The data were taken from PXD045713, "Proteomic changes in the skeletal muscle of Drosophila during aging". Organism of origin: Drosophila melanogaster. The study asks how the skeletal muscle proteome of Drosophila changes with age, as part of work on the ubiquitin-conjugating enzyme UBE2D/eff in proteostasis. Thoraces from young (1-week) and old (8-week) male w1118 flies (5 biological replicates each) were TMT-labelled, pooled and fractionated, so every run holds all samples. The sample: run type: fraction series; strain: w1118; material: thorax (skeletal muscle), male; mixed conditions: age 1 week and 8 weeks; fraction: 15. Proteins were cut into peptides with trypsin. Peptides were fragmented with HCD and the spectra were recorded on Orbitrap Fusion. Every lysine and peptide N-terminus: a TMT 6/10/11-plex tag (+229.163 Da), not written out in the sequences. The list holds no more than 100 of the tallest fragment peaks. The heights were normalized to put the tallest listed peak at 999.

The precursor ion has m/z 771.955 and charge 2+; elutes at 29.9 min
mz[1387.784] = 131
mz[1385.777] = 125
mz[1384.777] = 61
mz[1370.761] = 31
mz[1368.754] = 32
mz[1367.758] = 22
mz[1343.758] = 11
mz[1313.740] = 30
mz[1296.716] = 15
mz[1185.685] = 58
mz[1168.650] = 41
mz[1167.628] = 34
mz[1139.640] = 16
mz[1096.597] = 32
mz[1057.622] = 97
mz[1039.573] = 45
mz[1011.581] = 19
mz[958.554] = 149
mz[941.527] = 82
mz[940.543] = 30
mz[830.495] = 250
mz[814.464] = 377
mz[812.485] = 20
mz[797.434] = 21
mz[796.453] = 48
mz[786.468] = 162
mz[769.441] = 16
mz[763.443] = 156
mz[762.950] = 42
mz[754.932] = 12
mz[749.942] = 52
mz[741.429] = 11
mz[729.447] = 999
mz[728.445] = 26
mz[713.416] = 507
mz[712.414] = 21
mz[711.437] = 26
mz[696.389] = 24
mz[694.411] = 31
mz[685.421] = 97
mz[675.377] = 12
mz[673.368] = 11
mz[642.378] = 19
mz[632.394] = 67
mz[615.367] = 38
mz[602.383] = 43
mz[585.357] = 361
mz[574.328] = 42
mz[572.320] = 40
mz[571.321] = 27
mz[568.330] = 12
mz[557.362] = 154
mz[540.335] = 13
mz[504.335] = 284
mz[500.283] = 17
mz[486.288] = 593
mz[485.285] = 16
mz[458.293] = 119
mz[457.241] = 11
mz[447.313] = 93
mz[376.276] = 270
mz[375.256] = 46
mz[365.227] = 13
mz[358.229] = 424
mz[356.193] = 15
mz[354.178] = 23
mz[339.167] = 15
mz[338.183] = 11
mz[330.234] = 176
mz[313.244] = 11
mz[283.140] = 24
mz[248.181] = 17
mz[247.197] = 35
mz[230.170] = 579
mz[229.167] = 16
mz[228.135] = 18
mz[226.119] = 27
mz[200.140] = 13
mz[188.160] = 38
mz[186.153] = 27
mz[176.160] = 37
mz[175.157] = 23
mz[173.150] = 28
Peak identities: 376.276 = y1, 447.313 = y2, 504.335 = y3, 632.394 = y4, 729.447 = y5, 365.227 = y5(2+), 830.495 = y6, 958.554 = y7, 1057.622 = y8, 1185.685 = y9, 358.229 = b1, 486.288 = b2, 585.357 = b3, 713.416 = b4, 814.464 = b5, 1039.573 = b7, 1096.597 = b8, 1167.628 = b9, 615.367 = y4-NH3, 712.414 = y5-NH3, 812.485 = y6-H2O, 940.543 = y7-H2O, 941.527 = y7-NH3, 1168.650 = y9-NH3, 568.330 = b3-NH3, 696.389 = b4-NH3, 796.453 = b5-H2O, 797.434 = b5-NH3, 330.234 = a1, 458.293 = a2, 557.362 = a3, 685.421 = a4, 786.468 = a5, 1011.581 = a7, 1139.640 = a9, 762.950 = p-H2O(2+), 763.443 = p-NH3(2+), 200.140 = internal QV-CO, 226.119 = internal PQ, 228.135 = internal QV, 283.140 = internal PQG, 354.178 = internal PQGA, 356.193 = internal QVQ, 457.241 = internal QVQT, 230.170 = cleaved tag
Interpretation: QQVQTPQGAK (confidence 0.99)
Modifications: only the fixed ones
Chemical formula: C61[13C]8H117N17[15N]2O20
Theoretical neutral mass: 1541.8931 Da
Measured neutral mass: 1541.895 Da